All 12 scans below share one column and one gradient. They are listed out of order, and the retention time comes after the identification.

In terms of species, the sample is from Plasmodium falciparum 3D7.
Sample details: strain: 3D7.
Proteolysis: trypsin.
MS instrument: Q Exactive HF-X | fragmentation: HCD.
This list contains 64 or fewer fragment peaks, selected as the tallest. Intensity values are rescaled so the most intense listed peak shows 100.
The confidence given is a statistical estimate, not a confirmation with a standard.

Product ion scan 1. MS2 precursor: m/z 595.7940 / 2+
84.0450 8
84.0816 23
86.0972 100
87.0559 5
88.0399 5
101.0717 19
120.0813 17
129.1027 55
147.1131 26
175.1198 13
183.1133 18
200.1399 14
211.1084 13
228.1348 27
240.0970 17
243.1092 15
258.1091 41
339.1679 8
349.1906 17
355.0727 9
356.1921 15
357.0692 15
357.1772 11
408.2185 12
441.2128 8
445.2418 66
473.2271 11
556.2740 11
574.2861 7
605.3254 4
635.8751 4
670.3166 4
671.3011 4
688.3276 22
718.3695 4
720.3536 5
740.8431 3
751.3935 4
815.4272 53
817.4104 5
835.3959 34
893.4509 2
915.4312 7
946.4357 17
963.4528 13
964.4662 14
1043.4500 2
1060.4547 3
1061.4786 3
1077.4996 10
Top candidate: INQFNEPNSK
Posterior probability: 0.99
Competing matches: -
Identified fragments: 86.0972 L/I immonium; 445.2418 y4; 129.1027 y1-H2O; 835.3959 y7; 228.1348 b2; 147.1131 y1; 84.0816 K-NH3 immonium; 688.3276 y6; 101.0717 Q immonium; 120.0813 F immonium; 946.4357 y8-NH3; 243.1092 int NQ; 356.1921 b3; 200.1399 a2; 963.4528 y8; 211.1084 b2-NH3; 473.2271 y8-H2O++; 556.2740 y5-H2O; 1077.4996 y9; 339.1679 b3-NH3; 84.0450 E-H2O immonium; 574.2861 y5; 87.0559 N immonium; 670.3166 y6-H2O; 671.3011 y6-NH3
Elution time: 27.3 minutes

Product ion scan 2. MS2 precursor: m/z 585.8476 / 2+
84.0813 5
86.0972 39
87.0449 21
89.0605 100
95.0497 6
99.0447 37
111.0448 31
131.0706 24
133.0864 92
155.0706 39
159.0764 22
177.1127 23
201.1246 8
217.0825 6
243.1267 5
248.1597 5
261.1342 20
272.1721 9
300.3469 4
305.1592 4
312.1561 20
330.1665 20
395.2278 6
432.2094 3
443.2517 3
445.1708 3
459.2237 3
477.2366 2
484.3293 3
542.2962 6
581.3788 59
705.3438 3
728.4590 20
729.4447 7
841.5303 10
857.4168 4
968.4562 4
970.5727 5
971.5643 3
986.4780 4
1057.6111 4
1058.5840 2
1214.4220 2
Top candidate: LSELFPIVPR
Posterior probability: 0.99
Competing matches: -
Identified fragments: 581.3788 y5; 86.0972 L/I immonium; 330.1665 b3; 312.1561 b3-H2O; 728.4590 y6; 841.5303 y7; 272.1721 y2; 201.1246 b2; 970.5727 y8; 1057.6111 y9; 484.3293 y4; 443.2517 b4; 477.2366 int SELF
Elution time: 74.4 minutes

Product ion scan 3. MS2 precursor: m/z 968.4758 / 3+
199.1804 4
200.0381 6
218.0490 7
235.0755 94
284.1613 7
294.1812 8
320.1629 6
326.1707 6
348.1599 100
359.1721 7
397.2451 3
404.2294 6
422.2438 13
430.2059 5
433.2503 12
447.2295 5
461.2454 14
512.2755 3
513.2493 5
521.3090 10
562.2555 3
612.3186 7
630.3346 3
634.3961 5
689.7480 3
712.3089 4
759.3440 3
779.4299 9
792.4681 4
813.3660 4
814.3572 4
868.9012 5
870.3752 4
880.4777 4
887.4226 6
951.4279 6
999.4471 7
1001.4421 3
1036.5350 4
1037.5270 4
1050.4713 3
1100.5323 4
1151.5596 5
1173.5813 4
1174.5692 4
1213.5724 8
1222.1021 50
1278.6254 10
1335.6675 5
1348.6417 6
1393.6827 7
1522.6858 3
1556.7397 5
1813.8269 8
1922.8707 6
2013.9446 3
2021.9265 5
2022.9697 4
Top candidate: SM(ox)IIPFNATVEQYNKDDESAIVQFK
Posterior probability: 0.99
Competing matches: -
Identified fragments: 348.1599 b3; 235.0755 b2; 1222.1021 y21++; 461.2454 b4; 422.2438 y3; 433.2503 a4; 1278.6254 y22++; 521.3090 y4; 294.1812 y2; 1813.8269 y15; 1213.5724 y21-NH3++; 359.1721 int PFN; 284.1613 b3-CH4SO; 1393.6827 y12; 404.2294 y3-H2O; 320.1629 a3; 1556.7397 y13; 634.3961 y5; 1151.5596 y10; 792.4681 y7; 1036.5350 y9; 1173.5813 y20++; 397.2451 b4-CH4SO; 2013.9446 y17
Elution time: 75.1 minutes

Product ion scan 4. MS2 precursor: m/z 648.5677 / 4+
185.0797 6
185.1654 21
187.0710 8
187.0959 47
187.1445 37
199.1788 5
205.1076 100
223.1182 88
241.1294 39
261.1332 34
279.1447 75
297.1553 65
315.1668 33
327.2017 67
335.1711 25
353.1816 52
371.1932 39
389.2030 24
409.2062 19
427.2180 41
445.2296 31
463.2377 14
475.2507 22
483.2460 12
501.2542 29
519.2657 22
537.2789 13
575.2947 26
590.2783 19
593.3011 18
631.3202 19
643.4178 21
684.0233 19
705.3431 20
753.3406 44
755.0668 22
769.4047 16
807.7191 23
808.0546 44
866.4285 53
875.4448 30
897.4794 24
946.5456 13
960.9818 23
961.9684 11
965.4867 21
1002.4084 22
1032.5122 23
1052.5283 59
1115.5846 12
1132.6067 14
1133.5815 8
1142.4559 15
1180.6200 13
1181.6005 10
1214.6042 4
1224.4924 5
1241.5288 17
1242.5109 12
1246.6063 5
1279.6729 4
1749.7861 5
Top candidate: AVNENGEKPDEEVKSVLYDNVDK
Posterior probability: 0.99
Competing matches: -
Identified fragments: 297.1553 int GEK-H2O; 1052.5283 y9; 866.4285 y7; 753.3406 y6; 808.0546 y21+++ isotope; 315.1668 int GEK; 1032.5122 y18++; 807.7191 y21+++; 475.2507 y4; 965.4867 y8; 590.2783 y5; 1180.6200 y10; 483.2460 y8++
Elution time: 49.0 minutes

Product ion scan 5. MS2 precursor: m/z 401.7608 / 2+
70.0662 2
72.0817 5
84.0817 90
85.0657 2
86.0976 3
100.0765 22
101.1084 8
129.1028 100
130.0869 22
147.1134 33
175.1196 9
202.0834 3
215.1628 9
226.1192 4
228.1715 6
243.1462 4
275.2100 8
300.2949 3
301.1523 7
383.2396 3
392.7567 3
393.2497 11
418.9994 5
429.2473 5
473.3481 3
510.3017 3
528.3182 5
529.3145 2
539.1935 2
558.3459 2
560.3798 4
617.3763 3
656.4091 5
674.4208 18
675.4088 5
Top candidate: KNSVVKK
Posterior probability: 0.99
Competing matches: -
Identified fragments: 129.1028 y1-H2O; 84.0817 K-NH3 immonium; 147.1134 y1; 130.0869 y1-NH3; 674.4208 y6; 393.2497 p-NH3++; 275.2100 y2; 101.1084 a1; 301.1523 int NSV; 528.3182 b5; 656.4091 b6; 72.0817 V immonium; 429.2473 b4; 560.3798 y5; 243.1462 b2; 226.1192 b2-NH3; 473.3481 y4; 392.7567 p-H2O++; 510.3017 b5-H2O
Elution time: 15.0 minutes

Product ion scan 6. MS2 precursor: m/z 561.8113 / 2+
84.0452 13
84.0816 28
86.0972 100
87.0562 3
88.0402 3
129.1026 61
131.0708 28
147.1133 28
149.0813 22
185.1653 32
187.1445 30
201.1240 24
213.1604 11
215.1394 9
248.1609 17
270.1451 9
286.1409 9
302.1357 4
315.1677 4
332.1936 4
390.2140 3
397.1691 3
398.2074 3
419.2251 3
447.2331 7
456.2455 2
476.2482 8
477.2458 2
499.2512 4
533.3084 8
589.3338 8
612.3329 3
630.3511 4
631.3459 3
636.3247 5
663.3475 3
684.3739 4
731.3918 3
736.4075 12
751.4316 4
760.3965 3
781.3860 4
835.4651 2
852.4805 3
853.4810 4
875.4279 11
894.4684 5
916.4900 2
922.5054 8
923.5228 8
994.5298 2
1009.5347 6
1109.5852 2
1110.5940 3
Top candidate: ISSVFLGSGQK
Posterior probability: 0.99
Competing matches: -
Identified fragments: 86.0972 L/I immonium; 129.1026 y1-H2O; 147.1133 y1; 84.0816 K-NH3 immonium; 201.1240 b2; 84.0452 Q-NH3 immonium; 736.4075 y7; 270.1451 b3-H2O; 922.5054 y9; 476.2482 y5; 589.3338 y6; 1009.5347 y10; 332.1936 y3; 315.1677 y3-NH3; 419.2251 y4; 835.4651 y8
Elution time: 44.0 minutes

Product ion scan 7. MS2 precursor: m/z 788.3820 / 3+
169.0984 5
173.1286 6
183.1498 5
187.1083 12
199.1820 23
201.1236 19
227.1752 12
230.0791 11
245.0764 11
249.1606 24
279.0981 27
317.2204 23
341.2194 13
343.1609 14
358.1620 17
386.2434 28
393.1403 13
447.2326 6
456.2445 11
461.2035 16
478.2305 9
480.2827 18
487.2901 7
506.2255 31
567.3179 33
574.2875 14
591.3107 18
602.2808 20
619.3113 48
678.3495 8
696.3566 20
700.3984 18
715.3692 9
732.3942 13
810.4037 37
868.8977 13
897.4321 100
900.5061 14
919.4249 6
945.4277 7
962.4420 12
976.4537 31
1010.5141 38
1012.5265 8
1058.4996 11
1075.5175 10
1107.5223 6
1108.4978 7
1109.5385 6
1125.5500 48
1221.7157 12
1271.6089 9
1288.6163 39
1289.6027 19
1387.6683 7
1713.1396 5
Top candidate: IYDNILEDVYDLSNESYGIK
Posterior probability: 0.99
Competing matches: -
Identified fragments: 897.4321 y8; 619.3113 b5; 1125.5500 y10; 1288.6163 y11; 1010.5141 y9; 810.4037 y7; 567.3179 y5; 506.2255 b4; 976.4537 b8; 279.0981 int YD; 249.1606 a2; 317.2204 y3; 199.1820 int IL-CO; 602.2808 b5-NH3; 696.3566 y6; 201.1236 int LS; 480.2827 y4; 591.3107 a5; 358.1620 int LED; 343.1609 int DNI; 393.1403 int YDN; 732.3942 b6; 341.2194 int NIL; 227.1752 int IL; 245.0764 int ED; 1058.4996 b9-NH3; 230.0791 int DN; 456.2445 int DNIL; 1075.5175 b9; 715.3692 b6-NH3; 478.2305 a4; 678.3495 y6-H2O; 1387.6683 y12; 1108.4978 y10-NH3; 173.1286 int LS-CO; 1107.5223 y10-H2O
Elution time: 102.6 minutes

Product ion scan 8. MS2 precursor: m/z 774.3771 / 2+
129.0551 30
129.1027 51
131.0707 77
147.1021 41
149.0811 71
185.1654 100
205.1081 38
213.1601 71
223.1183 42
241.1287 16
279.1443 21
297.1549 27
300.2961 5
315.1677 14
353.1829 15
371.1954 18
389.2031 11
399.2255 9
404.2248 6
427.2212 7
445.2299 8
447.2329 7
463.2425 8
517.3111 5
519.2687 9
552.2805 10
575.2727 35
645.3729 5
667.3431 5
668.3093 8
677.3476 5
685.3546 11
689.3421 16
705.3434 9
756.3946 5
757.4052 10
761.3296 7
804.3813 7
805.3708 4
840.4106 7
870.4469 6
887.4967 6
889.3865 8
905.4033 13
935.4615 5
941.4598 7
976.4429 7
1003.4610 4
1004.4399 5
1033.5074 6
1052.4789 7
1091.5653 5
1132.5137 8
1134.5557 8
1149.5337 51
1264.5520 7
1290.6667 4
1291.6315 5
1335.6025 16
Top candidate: LVADPFTDHYQNK
Posterior probability: 0.99
Competing matches: -
Identified fragments: 185.1654 a2; 213.1601 b2; 129.1027 y1-H2O; 1149.5337 y9; 575.2727 y9++; 689.3421 y5; 1335.6025 y11; 905.4033 y7; 552.2805 y4; 399.2255 b4; 668.3093 y11++; 1132.5137 y9-NH3; 1264.5520 y10; 1052.4789 y8; 761.3296 int PFTDHY
Elution time: 44.9 minutes

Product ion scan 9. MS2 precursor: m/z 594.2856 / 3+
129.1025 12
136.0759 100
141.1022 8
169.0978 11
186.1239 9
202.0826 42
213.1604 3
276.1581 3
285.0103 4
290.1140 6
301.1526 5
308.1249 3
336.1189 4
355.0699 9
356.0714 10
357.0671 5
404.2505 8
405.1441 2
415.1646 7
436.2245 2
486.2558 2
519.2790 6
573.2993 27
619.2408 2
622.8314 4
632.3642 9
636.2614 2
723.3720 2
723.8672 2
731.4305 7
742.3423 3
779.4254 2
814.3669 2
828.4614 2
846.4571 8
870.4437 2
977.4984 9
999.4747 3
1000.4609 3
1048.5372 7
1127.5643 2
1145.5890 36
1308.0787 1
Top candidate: DGYSNVPAMDVLDKEK
Posterior probability: 0.99
Competing matches: -
Identified fragments: 136.0759 Y immonium; 202.0826 int SN; 1145.5890 y10; 573.2993 y10++; 129.1025 y1-H2O; 169.0978 int PA; 632.3642 y5; 977.4984 y8; 141.1022 int PA-CO; 846.4571 y7; 404.2505 y3; 1048.5372 y9; 415.1646 int PAMD; 731.4305 y6; 519.2790 y4; 301.1526 int SNV; 336.1189 b3; 622.8314 y11++; 213.1604 int VL; 308.1249 a3; 276.1581 y2; 405.1441 b4-H2O; 619.2408 b6-NH3; 723.8672 y13++ isotope; 723.3720 y13++; 636.2614 b6; 486.2558 int LDKE
Elution time: 58.8 minutes

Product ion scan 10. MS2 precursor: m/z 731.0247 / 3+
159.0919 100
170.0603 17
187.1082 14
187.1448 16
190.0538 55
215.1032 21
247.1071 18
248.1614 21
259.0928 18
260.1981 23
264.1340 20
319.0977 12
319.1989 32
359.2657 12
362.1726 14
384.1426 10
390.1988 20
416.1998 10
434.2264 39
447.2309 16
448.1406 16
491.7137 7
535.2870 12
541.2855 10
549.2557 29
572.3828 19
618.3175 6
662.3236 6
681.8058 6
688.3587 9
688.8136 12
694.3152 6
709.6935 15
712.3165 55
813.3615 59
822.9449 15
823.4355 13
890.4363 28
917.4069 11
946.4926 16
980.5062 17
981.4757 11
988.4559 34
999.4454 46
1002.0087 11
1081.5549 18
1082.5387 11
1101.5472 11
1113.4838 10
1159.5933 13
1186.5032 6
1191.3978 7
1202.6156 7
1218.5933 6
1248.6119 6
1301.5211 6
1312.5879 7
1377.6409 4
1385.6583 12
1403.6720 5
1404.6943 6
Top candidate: (ac)-M(ox)EEVIKNAHTYDVEDVLK
Posterior probability: 0.99
Competing matches: -
Identified fragments: 190.0538 b1; 260.1981 y2; 1081.5549 y9; 980.5062 y8; 448.1406 b3; 822.9449 y14++; 709.6935 p-CH4SO+++; 319.0977 b2; 359.2657 y3; 1385.6583 y12-H2O; 384.1426 b3-CH4SO; 1218.5933 y10; 1403.6720 y12
Elution time: 64.2 minutes

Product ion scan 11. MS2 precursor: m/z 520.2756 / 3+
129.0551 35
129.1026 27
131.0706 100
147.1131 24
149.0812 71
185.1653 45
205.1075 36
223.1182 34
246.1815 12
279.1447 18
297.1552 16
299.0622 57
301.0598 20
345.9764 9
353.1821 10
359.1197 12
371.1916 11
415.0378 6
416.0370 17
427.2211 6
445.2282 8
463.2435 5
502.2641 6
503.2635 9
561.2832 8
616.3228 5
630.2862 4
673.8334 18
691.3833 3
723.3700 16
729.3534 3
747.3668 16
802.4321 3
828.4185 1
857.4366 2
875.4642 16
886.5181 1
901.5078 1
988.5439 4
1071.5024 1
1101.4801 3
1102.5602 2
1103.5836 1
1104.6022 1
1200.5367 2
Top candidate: IVDENIKWGEEVK
Posterior probability: 0.99
Competing matches: -
Identified fragments: 185.1653 a2; 129.1026 y1-H2O; 147.1131 y1; 673.8334 y11++; 875.4642 y7; 747.3668 y6; 723.3700 y12++; 359.1197 int DEN; 246.1815 y2; 561.2832 y5; 616.3228 y10++; 988.5439 y8; 729.3534 y6-H2O
Elution time: 45.5 minutes

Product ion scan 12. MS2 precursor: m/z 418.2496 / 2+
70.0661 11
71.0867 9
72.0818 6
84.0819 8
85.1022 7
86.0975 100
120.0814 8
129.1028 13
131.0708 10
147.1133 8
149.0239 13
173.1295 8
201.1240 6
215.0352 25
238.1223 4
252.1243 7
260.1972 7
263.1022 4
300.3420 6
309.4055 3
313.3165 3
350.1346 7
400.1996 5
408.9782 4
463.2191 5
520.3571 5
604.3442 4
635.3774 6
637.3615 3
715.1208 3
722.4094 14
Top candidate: ISDFLLK
Posterior probability: 0.99
Competing matches: -
Identified fragments: 86.0975 L/I immonium; 722.4094 y6; 129.1028 y1-H2O; 120.0814 F immonium; 173.1295 a2; 147.1133 y1; 84.0819 K-NH3 immonium; 350.1346 int SDF; 260.1972 y2; 635.3774 y5; 201.1240 b2; 463.2191 b4; 263.1022 int DF
Elution time: 54.4 minutes